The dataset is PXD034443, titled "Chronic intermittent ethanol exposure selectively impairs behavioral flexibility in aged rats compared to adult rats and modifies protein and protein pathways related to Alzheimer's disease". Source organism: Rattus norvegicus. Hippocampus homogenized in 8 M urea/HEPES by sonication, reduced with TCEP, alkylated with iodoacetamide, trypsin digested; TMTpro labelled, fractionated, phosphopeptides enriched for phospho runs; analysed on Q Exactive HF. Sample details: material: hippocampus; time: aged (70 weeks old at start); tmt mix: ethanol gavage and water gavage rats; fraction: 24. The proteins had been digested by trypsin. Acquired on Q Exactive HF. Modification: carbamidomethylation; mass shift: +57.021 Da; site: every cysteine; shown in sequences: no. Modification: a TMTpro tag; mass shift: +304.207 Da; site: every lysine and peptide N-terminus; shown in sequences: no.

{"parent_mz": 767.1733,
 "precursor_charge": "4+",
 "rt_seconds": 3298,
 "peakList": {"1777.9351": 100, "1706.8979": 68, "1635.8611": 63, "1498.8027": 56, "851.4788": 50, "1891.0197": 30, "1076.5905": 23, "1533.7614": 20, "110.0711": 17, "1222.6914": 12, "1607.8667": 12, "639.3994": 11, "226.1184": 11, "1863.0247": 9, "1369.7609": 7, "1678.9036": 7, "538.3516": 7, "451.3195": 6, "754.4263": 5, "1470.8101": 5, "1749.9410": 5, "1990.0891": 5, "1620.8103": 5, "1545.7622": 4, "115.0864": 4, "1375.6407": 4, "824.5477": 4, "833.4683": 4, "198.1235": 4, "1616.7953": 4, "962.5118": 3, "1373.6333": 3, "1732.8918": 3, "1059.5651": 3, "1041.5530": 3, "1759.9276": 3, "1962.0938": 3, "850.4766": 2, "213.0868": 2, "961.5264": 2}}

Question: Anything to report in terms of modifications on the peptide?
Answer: No modification to report.

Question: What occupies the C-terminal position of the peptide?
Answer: Lysine, symbol K.

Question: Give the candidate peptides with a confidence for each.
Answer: SKPGEDFEHAALVPQPDTSK
Est. probability: 0.99

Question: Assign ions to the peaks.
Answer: 110.0711 = H immonium; 198.1235 = int PQ-CO; 213.0868 = int PD; 226.1184 = int PQ; 451.3195 = y_1; 538.3516 = y_2; 639.3994 = y_3; 754.4263 = y_4; 824.5477 = b_2; 833.4683 = y_5-H2O; 851.4788 = y_5; 961.5264 = y_6-H2O; 962.5118 = y_6-NH3; 1059.5651 = y_7-NH3; 1076.5905 = y_7; 1222.6914 = b_6; 1369.7609 = b_7; 1470.8101 = a_8; 1498.8027 = b_8; 1607.8667 = a_9; 1635.8611 = b_9; 1678.9036 = y_13-H2O; 1706.8979 = b_10; 1749.9410 = a_11; 1759.9276 = b_11-H2O; 1777.9351 = b_11; 1863.0247 = a_12; 1891.0197 = b_12; 1962.0938 = a_13; 1990.0891 = b_13

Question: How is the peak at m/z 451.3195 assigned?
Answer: The peak at m/z 451.3195 is y_1: the last residue (K), charge 1+.

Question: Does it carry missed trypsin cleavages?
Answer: No missed sites.

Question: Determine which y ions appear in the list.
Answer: y1, y2, y3, y4, y5 and y7.

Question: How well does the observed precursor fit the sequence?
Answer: Against the calculated m/z of 767.1736, the error is -0.3 ppm.